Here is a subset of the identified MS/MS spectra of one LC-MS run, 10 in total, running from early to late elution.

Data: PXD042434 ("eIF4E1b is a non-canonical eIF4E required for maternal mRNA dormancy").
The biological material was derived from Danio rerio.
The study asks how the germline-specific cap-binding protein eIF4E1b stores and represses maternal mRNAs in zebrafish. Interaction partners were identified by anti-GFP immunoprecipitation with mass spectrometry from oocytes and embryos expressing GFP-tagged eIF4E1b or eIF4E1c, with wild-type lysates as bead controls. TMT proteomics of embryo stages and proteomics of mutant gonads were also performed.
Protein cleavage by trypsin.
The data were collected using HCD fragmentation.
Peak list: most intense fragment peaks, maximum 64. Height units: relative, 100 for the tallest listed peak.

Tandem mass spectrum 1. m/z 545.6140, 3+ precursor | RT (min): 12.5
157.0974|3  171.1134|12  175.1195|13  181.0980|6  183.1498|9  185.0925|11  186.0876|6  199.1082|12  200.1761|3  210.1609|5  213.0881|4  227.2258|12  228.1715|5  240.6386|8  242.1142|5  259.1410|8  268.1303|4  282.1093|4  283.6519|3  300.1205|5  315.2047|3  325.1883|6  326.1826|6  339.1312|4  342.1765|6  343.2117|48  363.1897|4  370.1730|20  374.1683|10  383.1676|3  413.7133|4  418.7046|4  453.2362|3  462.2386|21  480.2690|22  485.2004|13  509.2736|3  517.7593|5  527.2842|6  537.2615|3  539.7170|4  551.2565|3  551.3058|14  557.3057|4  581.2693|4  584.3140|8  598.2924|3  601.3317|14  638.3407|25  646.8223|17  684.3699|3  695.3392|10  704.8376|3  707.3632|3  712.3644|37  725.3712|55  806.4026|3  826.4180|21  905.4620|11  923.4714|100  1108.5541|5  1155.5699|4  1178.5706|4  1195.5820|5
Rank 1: KVDPSGQPTSSAHPAR - 0.99
Molecular formula: C68H111N23O24 | Matched intensity: 83%
Ions assigned: y1 175.1195 | y3 343.2117 | y4 480.2690 | y4++ 240.6386 | y5 551.3058 | y6 638.3407 | y7 725.3712 | y7++ 363.1897 | y8 826.4180 | y8++ 413.7133 | y9 923.4714 | y9++ 462.2386 | y11 1108.5541 | y12 1195.5820 | y12++ 598.2924 | b2 228.1715 | b5 527.2842 | b7 712.3644 | b12 1155.5699 | b13++ 646.8223 | b14++ 695.3392 | y3-NH3 326.1826 | y7-H2O 707.3632 | y9-H2O 905.4620 | y9-H2O++ 453.2362 | y10-NH3++ 517.7593 | b2-H2O 210.1609 | b3-H2O 325.1883 | b5-H2O 509.2736 | b6-H2O++ 283.6519 | a2 200.1761 | a3 315.2047 | a7 684.3699 | int PS-CO 157.0974 | int PT-CO 171.1134 | int PT-H2O 181.0980 | int PS 185.0925 | int GQ 186.0876 | int PT 199.1082 | int DP 213.0881 | int PSG 242.1142 | int DPS-H2O 282.1093 | int DPS 300.1205 | int PSGQ 370.1730 | int SSAH 383.1676 | int PTSSAH 581.2693

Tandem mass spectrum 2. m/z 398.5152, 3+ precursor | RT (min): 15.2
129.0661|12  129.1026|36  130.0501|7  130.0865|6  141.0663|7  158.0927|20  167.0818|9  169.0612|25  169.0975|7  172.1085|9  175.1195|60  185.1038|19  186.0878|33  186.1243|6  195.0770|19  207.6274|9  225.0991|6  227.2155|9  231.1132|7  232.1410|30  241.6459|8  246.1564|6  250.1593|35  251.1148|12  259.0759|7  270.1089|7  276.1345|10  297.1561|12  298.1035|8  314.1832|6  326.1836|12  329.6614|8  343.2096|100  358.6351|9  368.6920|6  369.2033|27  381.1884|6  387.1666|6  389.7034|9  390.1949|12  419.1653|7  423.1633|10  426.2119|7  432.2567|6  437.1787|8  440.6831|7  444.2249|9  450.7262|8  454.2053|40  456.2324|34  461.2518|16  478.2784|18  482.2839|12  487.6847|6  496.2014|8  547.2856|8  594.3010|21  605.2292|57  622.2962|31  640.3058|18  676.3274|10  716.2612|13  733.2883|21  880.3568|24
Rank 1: KGQFQC[+45.9877]SHGR - 0.90
Ions assigned: y1 175.1195 | y2 232.1410 | y3 369.2033 | y3++ 185.1038 | y4 456.2324 | y5 605.2292 | y6 733.2883 | y7 880.3568 | y7++ 440.6831 | b2 186.1243 | b3 314.1832 | b4 461.2518 | y1-NH3 158.0927 | y6-NH3 716.2612 | y6-NH3++ 358.6351 | y8-NH3++ 496.2014 | b2-NH3 169.0975 | b3-NH3 297.1561 | b4-NH3 444.2249

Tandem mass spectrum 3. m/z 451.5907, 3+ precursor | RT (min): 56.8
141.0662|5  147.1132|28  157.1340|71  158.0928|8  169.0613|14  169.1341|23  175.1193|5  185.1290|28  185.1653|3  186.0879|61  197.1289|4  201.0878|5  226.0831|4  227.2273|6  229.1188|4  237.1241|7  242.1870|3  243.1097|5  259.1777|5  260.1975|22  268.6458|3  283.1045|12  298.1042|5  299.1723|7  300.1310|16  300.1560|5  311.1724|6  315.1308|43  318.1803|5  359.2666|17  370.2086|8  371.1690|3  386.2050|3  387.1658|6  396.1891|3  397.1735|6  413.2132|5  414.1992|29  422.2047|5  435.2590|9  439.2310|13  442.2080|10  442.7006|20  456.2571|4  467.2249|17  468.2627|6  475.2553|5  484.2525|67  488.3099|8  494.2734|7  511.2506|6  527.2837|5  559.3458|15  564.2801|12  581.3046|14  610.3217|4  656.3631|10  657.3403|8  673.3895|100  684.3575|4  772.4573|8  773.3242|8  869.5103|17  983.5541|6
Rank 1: ALGQNPVNAEVLK - 0.99
Molecular formula: C59H101N17O19 | Matched intensity: 80%
Ions assigned: y1 147.1132 | y2 260.1975 | y3 359.2666 | y4 488.3099 | y5 559.3458 | y6 673.3895 | y7 772.4573 | y8 869.5103 | y8++ 435.2590 | y9 983.5541 | b2 185.1290 | b4 370.2086 | b5 484.2525 | b6 581.3046 | y2-H2O 242.1870 | y6-NH3 656.3631 | b5-NH3 467.2249 | b6-NH3 564.2801 | a2 157.1340 | a5 456.2571 | int GQ-CO 158.0928 | int PV-CO 169.1341 | int GQ 186.0879 | int PV 197.1289 | int AE 201.0878 | int EV 229.1188 | int QN 243.1097 | int LGQ 299.1723 | int GQN 300.1310 | int AEV 300.1560 | int NPV 311.1724 | int NAE 315.1308 | int LGQN 413.2132 | int VNAE 414.1992 | int QNPV 439.2310 | int PVNAE 511.2506 | int PVNAEV 610.3217

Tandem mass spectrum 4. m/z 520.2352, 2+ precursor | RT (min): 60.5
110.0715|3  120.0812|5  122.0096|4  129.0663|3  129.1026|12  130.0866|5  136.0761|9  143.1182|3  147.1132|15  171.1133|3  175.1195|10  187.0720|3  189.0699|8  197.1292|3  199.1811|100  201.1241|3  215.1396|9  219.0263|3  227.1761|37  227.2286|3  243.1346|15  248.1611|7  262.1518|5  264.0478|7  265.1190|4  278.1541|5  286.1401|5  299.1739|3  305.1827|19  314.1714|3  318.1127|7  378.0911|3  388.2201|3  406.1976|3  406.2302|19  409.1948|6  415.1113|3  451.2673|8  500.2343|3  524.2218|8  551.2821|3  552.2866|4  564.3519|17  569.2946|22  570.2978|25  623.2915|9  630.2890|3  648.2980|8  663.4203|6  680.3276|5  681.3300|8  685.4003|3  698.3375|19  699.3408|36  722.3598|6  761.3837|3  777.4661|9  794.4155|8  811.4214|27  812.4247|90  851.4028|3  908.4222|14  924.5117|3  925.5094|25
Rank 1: MGEVVDMMK - 0.90
Molecular formula: C42H74N10O14S3 | Matched intensity: 13%
Ions assigned: y1 147.1132 | y2 278.1541 | y3 409.1948 | y4 524.2218 | y5 623.2915 | y6 722.3598 | y7 851.4028 | y8 908.4222 | b2 189.0699 | b3 318.1127 | y1-H2O 129.1026 | y1-NH3 130.0866
Looks chimeric with: LLLEYTGTK, charge 2, m/z 519.30; its peaks: b2 227.1761 | y2 248.1611 | y3 305.1827 | y4 406.2302 | y5 569.2946 | y6 698.3375 | y7 811.4214 | y8 924.5117

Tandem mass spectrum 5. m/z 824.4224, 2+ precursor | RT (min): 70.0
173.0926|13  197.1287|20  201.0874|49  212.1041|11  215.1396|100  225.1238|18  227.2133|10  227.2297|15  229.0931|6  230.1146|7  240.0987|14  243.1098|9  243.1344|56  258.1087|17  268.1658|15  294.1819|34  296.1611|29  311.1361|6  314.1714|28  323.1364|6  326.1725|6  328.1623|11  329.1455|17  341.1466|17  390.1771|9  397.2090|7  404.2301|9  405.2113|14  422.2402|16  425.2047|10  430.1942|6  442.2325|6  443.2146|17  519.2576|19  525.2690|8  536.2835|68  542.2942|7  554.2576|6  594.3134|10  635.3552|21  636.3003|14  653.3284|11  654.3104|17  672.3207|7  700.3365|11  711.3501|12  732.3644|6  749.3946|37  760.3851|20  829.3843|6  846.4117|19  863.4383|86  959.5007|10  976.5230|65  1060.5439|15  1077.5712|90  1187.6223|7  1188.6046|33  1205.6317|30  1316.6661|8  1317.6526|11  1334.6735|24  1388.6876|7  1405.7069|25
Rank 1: ELAEQTLNNVNQFK - 0.99
Molecular formula: C71H114N20O25 | Matched intensity: 85%
Ions assigned: y2 294.1819 | y3 422.2402 | y4 536.2835 | y5 635.3552 | y6 749.3946 | y7 863.4383 | y8 976.5230 | y9 1077.5712 | y10 1205.6317 | y11 1334.6735 | y12 1405.7069 | b2 243.1344 | b3 314.1714 | b4 443.2146 | b6 672.3207 | y3-H2O 404.2301 | y3-NH3 405.2113 | y4-NH3 519.2576 | y6-NH3 732.3644 | y7-NH3 846.4117 | y8-NH3 959.5007 | y9-NH3 1060.5439 | y10-H2O 1187.6223 | y10-NH3 1188.6046 | y10-H2O++ 594.3134 | y11-H2O 1316.6661 | y11-NH3 1317.6526 | y12-NH3 1388.6876 | b2-H2O 225.1238 | b3-H2O 296.1611 | b4-H2O 425.2047 | b6-H2O 654.3104 | a2 215.1396 | int AE-CO 173.0926 | int AE 201.0874 | int QT-H2O 212.1041 | int NN 229.0931 | int QT 230.1146 | int EQ-H2O 240.0987 | int NQ 243.1098 | int EQ 258.1087 | int AEQ-H2O 311.1361 | int NNV 328.1623 | int AEQ 329.1455 | int NQF 390.1771 | int AEQT 430.1942 | int LAEQ 442.2325

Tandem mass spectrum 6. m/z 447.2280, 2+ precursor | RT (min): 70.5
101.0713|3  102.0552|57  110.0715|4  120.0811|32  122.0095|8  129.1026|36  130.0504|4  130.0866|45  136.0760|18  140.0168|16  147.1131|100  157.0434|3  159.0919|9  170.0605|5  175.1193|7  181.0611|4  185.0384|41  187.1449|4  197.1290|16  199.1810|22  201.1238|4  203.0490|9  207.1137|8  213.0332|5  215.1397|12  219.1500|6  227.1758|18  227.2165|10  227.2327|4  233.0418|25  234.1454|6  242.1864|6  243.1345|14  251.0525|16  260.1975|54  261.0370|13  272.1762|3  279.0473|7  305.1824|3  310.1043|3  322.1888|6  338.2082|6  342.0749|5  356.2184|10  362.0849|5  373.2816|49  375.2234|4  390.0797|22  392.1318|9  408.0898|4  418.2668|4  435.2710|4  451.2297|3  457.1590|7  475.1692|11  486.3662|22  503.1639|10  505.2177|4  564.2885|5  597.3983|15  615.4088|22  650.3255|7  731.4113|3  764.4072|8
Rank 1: EC[+45.9877]EILIK - 0.90
Ions assigned: y1 147.1131 | y2 260.1975 | y3 373.2816 | y4 486.3662 | y5 615.4088 | y6 764.4072 | b2 279.0473 | b3 408.0898 | y1-H2O 129.1026 | y1-NH3 130.0866 | y2-H2O 242.1864 | y5-H2O 597.3983 | b2-H2O 261.0370 | b3-H2O 390.0797 | b4-H2O 503.1639 | a1 102.0552 | a2 251.0525 | int IL-CO 199.1810 | int EI-CO 215.1397 | int IL 227.1758 | int EI 243.1345 | int EIL-H2O 338.2082 | int EIL 356.2184 | int C[+45.9877]EI 392.1318 | int C[+45.9877]EIL 505.2177

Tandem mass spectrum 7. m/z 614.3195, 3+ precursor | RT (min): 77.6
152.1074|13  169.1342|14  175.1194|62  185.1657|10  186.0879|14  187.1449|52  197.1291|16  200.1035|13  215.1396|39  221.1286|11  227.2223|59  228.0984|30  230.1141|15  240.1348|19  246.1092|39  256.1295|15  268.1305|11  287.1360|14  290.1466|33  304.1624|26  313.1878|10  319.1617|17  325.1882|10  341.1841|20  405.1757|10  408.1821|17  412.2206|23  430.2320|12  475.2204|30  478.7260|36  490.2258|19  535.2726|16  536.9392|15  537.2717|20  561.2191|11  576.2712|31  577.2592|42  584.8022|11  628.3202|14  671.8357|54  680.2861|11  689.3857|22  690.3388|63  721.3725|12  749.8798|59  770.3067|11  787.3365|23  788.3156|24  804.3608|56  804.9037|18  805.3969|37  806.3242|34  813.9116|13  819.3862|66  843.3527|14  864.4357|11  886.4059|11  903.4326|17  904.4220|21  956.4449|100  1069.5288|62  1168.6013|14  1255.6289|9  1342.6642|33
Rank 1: LTQGVSSVLHELSGEER - 0.99
Molecular formula: C77H129N23O29 | Matched intensity: 56%
Ions assigned: y1 175.1194 | y2 304.1624 | y4 490.2258 | y5 577.2592 | y6 690.3388 | y7 819.3862 | y8 956.4449 | y8++ 478.7260 | y9 1069.5288 | y9++ 535.2726 | y10 1168.6013 | y10++ 584.8022 | y11 1255.6289 | y11++ 628.3202 | y12 1342.6642 | y12++ 671.8357 | y13++ 721.3725 | y14++ 749.8798 | y15++ 813.9116 | y16++ 864.4357 | b2 215.1396 | y2-NH3 287.1360 | y15-H2O++ 804.9037 | y15-NH3++ 805.3969 | b2-H2O 197.1291 | b3-H2O 325.1882 | a2 187.1449 | int QG 186.0879 | int TQ 230.1141

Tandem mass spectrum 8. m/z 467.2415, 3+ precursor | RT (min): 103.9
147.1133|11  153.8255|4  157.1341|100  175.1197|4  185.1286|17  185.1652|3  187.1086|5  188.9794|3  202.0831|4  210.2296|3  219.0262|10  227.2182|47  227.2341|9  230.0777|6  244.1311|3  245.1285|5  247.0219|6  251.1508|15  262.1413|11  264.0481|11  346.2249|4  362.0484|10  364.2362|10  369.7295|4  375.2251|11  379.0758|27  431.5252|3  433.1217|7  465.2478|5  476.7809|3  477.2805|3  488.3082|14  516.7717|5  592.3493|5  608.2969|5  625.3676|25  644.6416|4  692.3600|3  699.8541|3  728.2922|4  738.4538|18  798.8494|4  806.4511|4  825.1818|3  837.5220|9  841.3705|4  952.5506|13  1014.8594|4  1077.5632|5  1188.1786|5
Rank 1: AIC[+45.9877]NDVLHLLDK - 0.90
Ions assigned: y1 147.1133 | y2 262.1413 | y3 375.2251 | y4 488.3082 | y5 625.3676 | y6 738.4538 | y6++ 369.7295 | y7 837.5220 | y8 952.5506 | y8++ 476.7809 | y10++ 608.2969 | b2 185.1286 | y2-H2O 244.1311 | a2 157.1341 | int ND-CO 202.0831 | int ND 230.0777 | int LH 251.1508 | int C[+45.9877]N 264.0481 | int LHL 364.2362 | int C[+45.9877]ND 379.0758 | int DVLH 465.2478 | y8++ M+1 477.2805

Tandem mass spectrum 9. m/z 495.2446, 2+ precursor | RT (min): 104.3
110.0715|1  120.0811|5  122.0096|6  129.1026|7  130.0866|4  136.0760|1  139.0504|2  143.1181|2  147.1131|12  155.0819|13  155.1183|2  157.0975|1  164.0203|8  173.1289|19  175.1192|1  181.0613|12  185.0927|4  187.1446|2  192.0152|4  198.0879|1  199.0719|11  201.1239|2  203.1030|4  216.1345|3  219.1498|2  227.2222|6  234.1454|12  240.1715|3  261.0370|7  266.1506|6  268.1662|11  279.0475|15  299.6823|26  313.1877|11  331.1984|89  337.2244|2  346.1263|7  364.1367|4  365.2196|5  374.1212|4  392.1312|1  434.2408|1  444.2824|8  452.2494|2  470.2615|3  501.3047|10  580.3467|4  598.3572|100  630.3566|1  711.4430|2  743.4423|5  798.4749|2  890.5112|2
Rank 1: [+42.0106]-C[+45.9877]SIPGLPSK - 0.90
Ions assigned: y1 147.1131 | y2 234.1454 | y3 331.1984 | y4 444.2824 | y5 501.3047 | y6 598.3572 | y6++ 299.6823 | y7 711.4430 | y8 798.4749 | b1 192.0152 | b2 279.0475 | b3 392.1312 | y1-H2O 129.1026 | y1-NH3 130.0866 | y2-H2O 216.1345 | y3-H2O 313.1877 | y6-H2O 580.3467 | b2-H2O 261.0370 | b3-H2O 374.1212 | a1 164.0203 | a3 364.1367 | int PG 155.0819 | int PS-CO 157.0975 | int SI-CO 173.1289 | int PS 185.0927 | int SI 201.1239 | int IPG 268.1662 | int PGLP 365.2196 | int PGLPS 452.2494

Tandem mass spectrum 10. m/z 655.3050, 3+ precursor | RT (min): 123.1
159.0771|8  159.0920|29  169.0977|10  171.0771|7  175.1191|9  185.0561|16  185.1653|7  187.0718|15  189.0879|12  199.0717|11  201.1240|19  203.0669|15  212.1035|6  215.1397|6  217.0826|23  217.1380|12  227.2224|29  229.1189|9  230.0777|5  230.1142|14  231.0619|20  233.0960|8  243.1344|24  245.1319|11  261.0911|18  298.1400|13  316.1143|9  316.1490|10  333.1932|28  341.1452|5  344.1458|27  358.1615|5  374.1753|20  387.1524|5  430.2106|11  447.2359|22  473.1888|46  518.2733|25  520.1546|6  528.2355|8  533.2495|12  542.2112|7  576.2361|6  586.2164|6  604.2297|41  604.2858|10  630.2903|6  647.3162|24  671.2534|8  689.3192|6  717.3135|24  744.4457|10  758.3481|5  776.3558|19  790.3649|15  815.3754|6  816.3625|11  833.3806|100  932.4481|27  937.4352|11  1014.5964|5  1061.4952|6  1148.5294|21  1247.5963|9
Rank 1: DDIEMIVSEVGEEANWK - 0.99
Molecular formula: C84H130N20O32S | Matched intensity: 77%
Ions assigned: y2 333.1932 | y3 447.2359 | y4 518.2733 | y5 647.3162 | y6 776.3558 | y7 833.3806 | y8 932.4481 | y9 1061.4952 | y10 1148.5294 | y11 1247.5963 | b2 231.0619 | b3 344.1458 | b4 473.1888 | b5 604.2297 | b6 717.3135 | y3-NH3 430.2106 | y5-NH3 630.2903 | y6-H2O 758.3481 | y7-H2O 815.3754 | b5-H2O 586.2164 | a2 203.0669 | a3 316.1490 | a5 576.2361 | a6 689.3192 | int GE-CO 159.0771 | int GE 187.0718 | int SE-CO 189.0879 | int SE-H2O 199.0717 | int DI-CO 201.1240 | int IE-CO 215.1397 | int SE 217.0826 | int MI-CO 217.1380 | int DI 229.1189 | int EM-CO 233.0960 | int IE 243.1344 | int MI 245.1319 | int EM 261.0911 | int GEE 316.1143 | int DIE 358.1615 | int IEM 374.1753 | int GEEA 387.1524 | imm W 159.0920